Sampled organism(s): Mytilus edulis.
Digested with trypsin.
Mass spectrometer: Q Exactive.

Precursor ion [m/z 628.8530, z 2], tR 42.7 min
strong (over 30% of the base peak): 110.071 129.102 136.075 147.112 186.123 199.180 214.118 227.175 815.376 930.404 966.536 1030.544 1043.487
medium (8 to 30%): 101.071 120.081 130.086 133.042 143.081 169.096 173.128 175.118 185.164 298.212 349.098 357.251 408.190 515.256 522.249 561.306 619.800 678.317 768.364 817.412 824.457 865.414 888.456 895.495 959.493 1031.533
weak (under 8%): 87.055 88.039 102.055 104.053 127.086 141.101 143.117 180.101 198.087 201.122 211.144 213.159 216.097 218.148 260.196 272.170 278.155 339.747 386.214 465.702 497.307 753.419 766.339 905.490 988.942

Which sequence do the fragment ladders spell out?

The neutral mass of the precursor (m/z 628.8530, 2+) is 1255.691 Da.

Stepping through the y ions from the C-terminus, beginning from water plus a proton (19.018):
y1 147.112: +128.094 = K
y2 260.196: +113.084 = L/I
y3 357.251: +97.055 = P
y5 561.306: +204.055 = possibly G + M(+15.99)
y7 817.412: +256.106 = tentatively Q + Q
y8 888.456: +71.044 = A
y9 959.493: +71.037 = A
y10 1030.544: +71.051 = A
Interval from the last y ion to the full peptide (MH+): 226.15 = tentatively L/I + L/I

b fragments, read from the N-terminus, starting with one proton (1.007):
b2 227.175: +226.168 = tentatively L/I + L/I
b3 298.212: +71.037 = A
b ion 753.419: +455.207 = residues not identified by this step

The complement of y 561.306 lies 57.02 from b 753.419: G
The complement of y 357.251 lies 147.04 from b 753.419: M(+15.99)

Partial sequence: [gap 226.168]AAA[gap 256.106]GM[Oxidation]PLK. L = Leu or Ile.

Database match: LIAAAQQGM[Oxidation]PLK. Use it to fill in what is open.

The gap of 226.168 is LI, calculated 226.168.
The gap of 256.106 is QQ, calculated 256.117.
Peptide mass: 1255.696 Da (calculated).

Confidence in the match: secure, 99%
Peaks accounted for:
147.11,y1+
260.20,y2+
357.25,y3+
561.31,y5+
817.41,y7+
888.46,y8+
959.49,y9+
1030.54,y10+
227.18,b2+
298.21,b3+
753.42,b8+
129.10,y1-H2O+
130.09,y1-NH3+
497.31,y5-CH4SO+
824.46,y8-CH4SO+
895.50,y9-CH4SO+
966.54,y10-CH4SO+
199.18,a2+
214.12,internal-AAA
101.07,immonium Q
104.05,immonium M